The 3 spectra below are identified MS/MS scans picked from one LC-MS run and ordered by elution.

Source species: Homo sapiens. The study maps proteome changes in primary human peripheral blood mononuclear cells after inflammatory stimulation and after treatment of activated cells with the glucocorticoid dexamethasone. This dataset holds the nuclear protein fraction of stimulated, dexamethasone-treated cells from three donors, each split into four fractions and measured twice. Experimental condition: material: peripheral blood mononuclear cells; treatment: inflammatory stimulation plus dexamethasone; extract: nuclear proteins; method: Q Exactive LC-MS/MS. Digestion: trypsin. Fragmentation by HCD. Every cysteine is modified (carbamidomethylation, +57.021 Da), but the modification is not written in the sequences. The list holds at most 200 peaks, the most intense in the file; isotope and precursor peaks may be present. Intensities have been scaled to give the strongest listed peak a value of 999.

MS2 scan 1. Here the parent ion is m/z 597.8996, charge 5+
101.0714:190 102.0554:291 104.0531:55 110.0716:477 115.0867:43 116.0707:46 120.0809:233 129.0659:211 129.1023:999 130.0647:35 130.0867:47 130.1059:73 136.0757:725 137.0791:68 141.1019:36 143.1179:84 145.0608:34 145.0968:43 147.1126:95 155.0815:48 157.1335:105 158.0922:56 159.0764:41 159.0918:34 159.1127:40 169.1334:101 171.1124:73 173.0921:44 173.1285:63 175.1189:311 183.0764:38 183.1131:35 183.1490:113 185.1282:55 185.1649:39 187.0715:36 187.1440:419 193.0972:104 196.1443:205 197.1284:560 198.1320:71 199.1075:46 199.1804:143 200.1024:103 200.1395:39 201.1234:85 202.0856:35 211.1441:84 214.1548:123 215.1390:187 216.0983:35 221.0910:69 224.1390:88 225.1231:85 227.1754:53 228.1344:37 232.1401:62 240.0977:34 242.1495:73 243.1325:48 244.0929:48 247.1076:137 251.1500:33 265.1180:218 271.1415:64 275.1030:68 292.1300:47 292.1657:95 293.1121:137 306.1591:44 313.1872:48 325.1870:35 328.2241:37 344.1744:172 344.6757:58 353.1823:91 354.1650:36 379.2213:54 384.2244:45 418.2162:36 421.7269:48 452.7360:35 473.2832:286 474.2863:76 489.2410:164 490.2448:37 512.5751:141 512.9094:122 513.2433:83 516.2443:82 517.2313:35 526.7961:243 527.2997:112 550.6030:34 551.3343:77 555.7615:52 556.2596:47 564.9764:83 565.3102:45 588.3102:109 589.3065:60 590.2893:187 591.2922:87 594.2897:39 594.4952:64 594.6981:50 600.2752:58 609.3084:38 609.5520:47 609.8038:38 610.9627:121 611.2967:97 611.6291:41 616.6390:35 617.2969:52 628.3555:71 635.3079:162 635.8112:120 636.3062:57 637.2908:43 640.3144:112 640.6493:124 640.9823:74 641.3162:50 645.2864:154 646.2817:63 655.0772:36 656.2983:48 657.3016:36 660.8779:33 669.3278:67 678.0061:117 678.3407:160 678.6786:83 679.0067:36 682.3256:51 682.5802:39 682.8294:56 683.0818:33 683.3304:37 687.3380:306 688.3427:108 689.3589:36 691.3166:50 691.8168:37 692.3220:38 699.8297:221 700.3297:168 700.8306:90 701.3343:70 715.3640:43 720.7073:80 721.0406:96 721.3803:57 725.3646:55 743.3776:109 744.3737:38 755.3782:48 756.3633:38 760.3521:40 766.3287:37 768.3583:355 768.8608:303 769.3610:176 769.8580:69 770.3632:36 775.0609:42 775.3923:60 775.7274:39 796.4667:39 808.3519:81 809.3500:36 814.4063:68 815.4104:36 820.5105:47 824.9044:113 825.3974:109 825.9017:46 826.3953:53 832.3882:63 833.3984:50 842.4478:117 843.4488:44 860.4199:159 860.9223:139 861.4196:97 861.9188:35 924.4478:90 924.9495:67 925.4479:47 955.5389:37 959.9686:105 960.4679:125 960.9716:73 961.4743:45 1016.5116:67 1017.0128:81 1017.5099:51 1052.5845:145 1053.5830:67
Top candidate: QIEYEYKLAQALHEMREQHDAQVR [firm, 99%]
Mass error: +1.8 ppm
Protein: Lamin-B1 (LMNB1, P20700)
Protein positions: 235-258
Protein's organism: Homo sapiens
Fragment ions: y1 at 175.1189, y4 at 473.2832, y5 at 588.3102, y6 at 725.3646, y10(2+) at 635.3079, y11(2+) at 699.8297, y12(2+) at 768.3583, y12(3+) at 512.5751, y13(2+) at 824.9044, y14(2+) at 860.4199, y16(2+) at 959.9686, y16(3+) at 640.3144, y17(2+) at 1016.5116, y17(3+) at 678.0061, y18(3+) at 720.7073, y19(3+) at 775.0609, b2 at 242.1495, b15(2+) at 924.4478, b15(3+) at 616.6390, y1-NH3 at 158.0922, y7-H2O(2+) at 418.2162, y11-NH3(2+) at 691.3166, b2-H2O at 224.1390, b2-NH3 at 225.1231, b3-H2O at 353.1823, b3-NH3 at 354.1650, b4-H2O at 516.2443, b4-NH3 at 517.2313, b5-H2O at 645.2864, b6-H2O at 808.3519, a1 at 101.0714, a2 at 214.1548, precursor-H2O(5+) at 594.2897, precursor-NH3(5+) at 594.4952, int(AQA) at 271.1415, int(LAQ) at 313.1872, int(LAQA) at 384.2244, Imm-E at 102.0554, Imm-M at 104.0531, Imm-H at 110.0716, Imm-Y at 136.0757, Imm-Y isotope at 137.0791, y4 isotope at 474.2863, y12(3+) isotope at 512.9094, y12(3+) 2nd isotope at 513.2433, precursor-NH3(5+) isotope at 594.6981, y10(2+) isotope at 635.8112, y16(3+) isotope at 640.6493, y16(3+) 2nd isotope at 640.9823, y16(3+) 3rd isotope at 641.3162, y17(3+) isotope at 678.3407, y17(3+) 2nd isotope at 678.6786, y17(3+) 3rd isotope at 679.0067, y11-NH3(2+) isotope at 691.8168, y11-NH3(2+) 2nd isotope at 692.3220, y11(2+) isotope at 700.3297, y11(2+) 2nd isotope at 700.8306, y11(2+) 3rd isotope at 701.3343, y18(3+) isotope at 721.0406, y18(3+) 2nd isotope at 721.3803, y12(2+) isotope at 768.8608, y12(2+) 2nd isotope at 769.3610, y12(2+) 3rd isotope at 769.8580, y19(3+) isotope at 775.3923, y19(3+) 2nd isotope at 775.7274, b6-H2O isotope at 809.3500, y14(2+) isotope at 860.9223, y14(2+) 2nd isotope at 861.4196, y14(2+) 3rd isotope at 861.9188, b15(2+) isotope at 924.9495, b15(2+) 2nd isotope at 925.4479, y16(2+) isotope at 960.4679, y16(2+) 2nd isotope at 960.9716, y16(2+) 3rd isotope at 961.4743, y17(2+) isotope at 1017.0128, y17(2+) 2nd isotope at 1017.5099

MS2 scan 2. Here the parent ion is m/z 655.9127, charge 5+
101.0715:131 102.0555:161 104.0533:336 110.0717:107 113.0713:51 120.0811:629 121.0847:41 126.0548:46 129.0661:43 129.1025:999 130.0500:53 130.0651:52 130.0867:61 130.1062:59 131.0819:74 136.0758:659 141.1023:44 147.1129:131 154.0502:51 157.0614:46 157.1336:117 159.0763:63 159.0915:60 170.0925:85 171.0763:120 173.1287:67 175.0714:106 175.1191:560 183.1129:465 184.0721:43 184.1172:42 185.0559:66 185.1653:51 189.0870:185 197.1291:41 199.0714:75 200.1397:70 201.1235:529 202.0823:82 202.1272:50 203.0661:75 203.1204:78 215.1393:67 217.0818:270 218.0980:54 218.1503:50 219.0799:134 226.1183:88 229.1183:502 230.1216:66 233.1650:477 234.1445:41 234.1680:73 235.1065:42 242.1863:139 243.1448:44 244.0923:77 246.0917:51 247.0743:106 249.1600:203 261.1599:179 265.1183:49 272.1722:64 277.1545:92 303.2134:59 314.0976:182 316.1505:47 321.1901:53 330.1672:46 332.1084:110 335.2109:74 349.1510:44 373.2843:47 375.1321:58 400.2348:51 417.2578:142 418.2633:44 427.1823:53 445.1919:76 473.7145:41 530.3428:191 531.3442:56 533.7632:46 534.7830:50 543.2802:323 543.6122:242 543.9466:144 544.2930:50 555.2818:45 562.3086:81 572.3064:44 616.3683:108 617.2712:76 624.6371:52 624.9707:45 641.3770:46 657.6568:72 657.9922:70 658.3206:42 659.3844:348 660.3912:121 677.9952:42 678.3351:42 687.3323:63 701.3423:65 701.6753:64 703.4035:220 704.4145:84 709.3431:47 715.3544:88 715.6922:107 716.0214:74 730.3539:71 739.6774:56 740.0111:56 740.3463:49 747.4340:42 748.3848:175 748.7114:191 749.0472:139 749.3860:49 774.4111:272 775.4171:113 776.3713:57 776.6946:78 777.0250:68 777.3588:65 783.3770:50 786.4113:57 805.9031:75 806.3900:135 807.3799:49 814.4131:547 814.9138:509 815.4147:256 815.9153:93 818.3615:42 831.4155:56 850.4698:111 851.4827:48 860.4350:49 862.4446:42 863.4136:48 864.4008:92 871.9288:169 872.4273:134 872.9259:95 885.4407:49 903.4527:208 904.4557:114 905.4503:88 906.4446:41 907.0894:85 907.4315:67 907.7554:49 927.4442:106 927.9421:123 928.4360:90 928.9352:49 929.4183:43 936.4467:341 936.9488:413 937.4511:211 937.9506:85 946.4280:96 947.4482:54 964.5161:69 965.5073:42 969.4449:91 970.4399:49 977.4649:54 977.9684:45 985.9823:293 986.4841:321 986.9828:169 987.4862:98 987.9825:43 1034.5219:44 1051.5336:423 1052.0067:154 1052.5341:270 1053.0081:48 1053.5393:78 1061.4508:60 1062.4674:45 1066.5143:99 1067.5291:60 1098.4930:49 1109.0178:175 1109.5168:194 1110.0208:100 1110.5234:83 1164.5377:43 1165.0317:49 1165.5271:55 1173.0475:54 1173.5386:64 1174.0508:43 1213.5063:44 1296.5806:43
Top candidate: LDSELKNMQDMVEDYRNKYEDEINKR [firm, 99%]
Mass error: +1.1 ppm
Protein: Keratin, type II cytoskeletal 1 (KRT1, P04264)
Protein positions: 252-277
Protein's organism: Homo sapiens
Fragment ions: y1 at 175.1191, y2 at 303.2134, y3 at 417.2578, y4 at 530.3428, y5 at 659.3844, y6 at 774.4111, y7 at 903.4527, y8 at 1066.5143, y8(2+) at 533.7632, y12(2+) at 814.4131, y12(3+) at 543.2802, y13(2+) at 871.9288, y14(2+) at 936.4467, y14(3+) at 624.6371, y15(2+) at 985.9823, y15(3+) at 657.6568, y16(3+) at 701.3423, y17(2+) at 1109.0178, y17(3+) at 739.6774, y18(2+) at 1173.0475, b2 at 229.1183, b3 at 316.1505, b4 at 445.1919, y3-NH3 at 400.2348, y5-H2O at 641.3770, y5-H2O(2+) at 321.1901, y7-H2O at 885.4407, y12-NH3(2+) at 805.9031, y13-NH3(2+) at 863.4136, y14-H2O(2+) at 927.4442, y15-NH3(2+) at 977.4649, y18-NH3(2+) at 1164.5377, b4-H2O at 427.1823, a2 at 201.1235, int(DS-CO) at 175.0714, int(DS-H2O) at 185.0559, int(SE-CO) at 189.0870, int(SE-H2O) at 199.0714, int(DS) at 203.0661, int(SE) at 217.0818, int(NM-CO) at 218.0980, int(DM-CO) at 219.0799, int(LK) at 242.1863, int(KN) at 243.1448, int(QD) at 244.0923, int(NM) at 246.0917, int(DM) at 247.0743, int(DSE-H2O) at 314.0976, int(SEL) at 330.1672, int(DSE) at 332.1084, int(MQD) at 375.1321, int(YRNK) at 562.3086, Imm-Q at 101.0715, Imm-E at 102.0555, Imm-M at 104.0533, Imm-Y at 136.0758, a2 isotope at 202.1272, b2 isotope at 230.1216, y3 isotope at 418.2633, y4 isotope at 531.3442, y12(3+) isotope at 543.6122, y12(3+) 2nd isotope at 543.9466, y14(3+) isotope at 624.9707, y15(3+) isotope at 657.9922, y15(3+) 2nd isotope at 658.3206, y5 isotope at 660.3912, y16(3+) isotope at 701.6753, y17(3+) isotope at 740.0111, y17(3+) 2nd isotope at 740.3463, y6 isotope at 775.4171, y12(2+) isotope at 814.9138, y12(2+) 2nd isotope at 815.4147, y12(2+) 3rd isotope at 815.9153, y13(2+) isotope at 872.4273, y13(2+) 2nd isotope at 872.9259, y7 isotope at 904.4557, y14-H2O(2+) isotope at 927.9421, y14-H2O(2+) 2nd isotope at 928.4360, y14-H2O(2+) 3rd isotope at 928.9352, y14(2+) isotope at 936.9488, y14(2+) 2nd isotope at 937.4511, y14(2+) 3rd isotope at 937.9506, y15-NH3(2+) isotope at 977.9684, y15(2+) isotope at 986.4841, y15(2+) 2nd isotope at 986.9828, y15(2+) 3rd isotope at 987.4862, y17(2+) isotope at 1109.5168, y17(2+) 2nd isotope at 1110.0208, y17(2+) 3rd isotope at 1110.5234, y18-NH3(2+) isotope at 1165.0317, y18-NH3(2+) 2nd isotope at 1165.5271

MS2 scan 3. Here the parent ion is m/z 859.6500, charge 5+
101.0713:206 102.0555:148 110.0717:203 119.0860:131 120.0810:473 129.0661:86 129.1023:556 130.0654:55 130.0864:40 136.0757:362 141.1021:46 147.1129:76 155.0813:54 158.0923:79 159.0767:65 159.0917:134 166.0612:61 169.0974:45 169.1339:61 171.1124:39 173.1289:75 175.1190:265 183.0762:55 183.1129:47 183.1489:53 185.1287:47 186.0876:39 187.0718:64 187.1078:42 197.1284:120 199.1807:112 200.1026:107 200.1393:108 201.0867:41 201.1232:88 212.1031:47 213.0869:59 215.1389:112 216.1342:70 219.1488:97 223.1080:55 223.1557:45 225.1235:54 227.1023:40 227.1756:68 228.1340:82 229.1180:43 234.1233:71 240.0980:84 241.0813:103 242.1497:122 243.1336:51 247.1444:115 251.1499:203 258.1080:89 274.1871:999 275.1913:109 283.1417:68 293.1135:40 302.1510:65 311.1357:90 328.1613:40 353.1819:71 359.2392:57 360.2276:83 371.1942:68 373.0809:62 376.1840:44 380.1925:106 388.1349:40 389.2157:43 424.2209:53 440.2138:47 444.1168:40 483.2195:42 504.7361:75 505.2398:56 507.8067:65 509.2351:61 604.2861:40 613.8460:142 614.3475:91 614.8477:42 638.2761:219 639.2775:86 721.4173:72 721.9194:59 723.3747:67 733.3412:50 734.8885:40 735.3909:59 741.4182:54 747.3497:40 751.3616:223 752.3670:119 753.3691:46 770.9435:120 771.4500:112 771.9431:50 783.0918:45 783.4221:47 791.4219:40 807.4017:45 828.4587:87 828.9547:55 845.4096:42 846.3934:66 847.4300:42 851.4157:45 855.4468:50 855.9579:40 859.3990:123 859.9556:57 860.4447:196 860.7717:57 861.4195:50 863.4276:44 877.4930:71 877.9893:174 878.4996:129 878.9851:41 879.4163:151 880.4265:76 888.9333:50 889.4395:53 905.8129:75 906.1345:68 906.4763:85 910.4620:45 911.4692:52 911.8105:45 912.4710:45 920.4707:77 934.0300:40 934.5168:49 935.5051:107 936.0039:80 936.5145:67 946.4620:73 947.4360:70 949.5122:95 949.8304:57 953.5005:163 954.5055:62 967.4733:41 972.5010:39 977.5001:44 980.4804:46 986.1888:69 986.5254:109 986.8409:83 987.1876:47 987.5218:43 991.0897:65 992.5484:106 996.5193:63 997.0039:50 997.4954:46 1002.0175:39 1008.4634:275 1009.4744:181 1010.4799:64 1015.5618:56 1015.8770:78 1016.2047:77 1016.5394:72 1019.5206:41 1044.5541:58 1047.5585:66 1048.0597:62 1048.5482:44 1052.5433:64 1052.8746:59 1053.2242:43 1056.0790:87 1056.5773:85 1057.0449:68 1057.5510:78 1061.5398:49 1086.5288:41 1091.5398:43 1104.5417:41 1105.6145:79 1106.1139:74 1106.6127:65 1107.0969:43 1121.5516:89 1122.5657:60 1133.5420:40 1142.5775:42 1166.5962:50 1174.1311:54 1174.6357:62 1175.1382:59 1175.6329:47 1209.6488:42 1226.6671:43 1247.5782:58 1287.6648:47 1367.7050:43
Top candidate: LHEEEIQELQAQIQEQHVQIDVDVSKPDLTAALRDVR at M+1 [good, 90%]
Protein: Vimentin (VIM, P08670)
Protein positions: 237-273
Protein's organism: Homo sapiens
Fragment ions: y1 at 175.1190, y2 at 274.1871, y3 at 389.2157, y9(2+) at 507.8067, y11(2+) at 613.8460, y13(2+) at 721.4173, y14(2+) at 770.9435, y15(2+) at 828.4587, y16(2+) at 877.9893, y17(2+) at 935.5051, y19(2+) at 1056.0790, y20(2+) at 1105.6145, y21(2+) at 1174.1311, y21(3+) at 783.0918, b2 at 251.1499, b3 at 380.1925, b4 at 509.2351, b5 at 638.2761, b6 at 751.3616, b6(2+) at 376.1840, b7 at 879.4163, b7(2+) at 440.2138, b8 at 1008.4634, b8(2+) at 504.7361, b9 at 1121.5516, b25(3+) at 980.4804, y1-NH3 at 158.0923, y11-NH3 at 1209.6488, y19-NH3(2+) at 1047.5585, b6-H2O at 733.3412, b7-H2O at 861.4195, a2 at 223.1557, int(QAQ) at 328.1613, int(EIQ-H2O) at 353.1819, int(EIQ) at 371.1942, int(EEE) at 388.1349, Imm-Q at 101.0713, Imm-E at 102.0555, Imm-H at 110.0717, y2 isotope at 275.1913, b8(2+) isotope at 505.2398, y11(2+) isotope at 614.3475, y11(2+) 2nd isotope at 614.8477, b5 isotope at 639.2775, y13(2+) isotope at 721.9194, b6 isotope at 752.3670, b6 2nd isotope at 753.3691, y14(2+) isotope at 771.4500, y21(3+) isotope at 783.4221, y15(2+) isotope at 828.9547, b7 isotope at 880.4265, y17(2+) isotope at 936.0039, b8 isotope at 1009.4744, b8 2nd isotope at 1010.4799, y19-NH3(2+) isotope at 1048.0597, y19(2+) isotope at 1056.5773, y20(2+) isotope at 1106.1139, y20(2+) 2nd isotope at 1106.6127, y21(2+) isotope at 1174.6357, y21(2+) 2nd isotope at 1175.1382, y21(2+) 3rd isotope at 1175.6329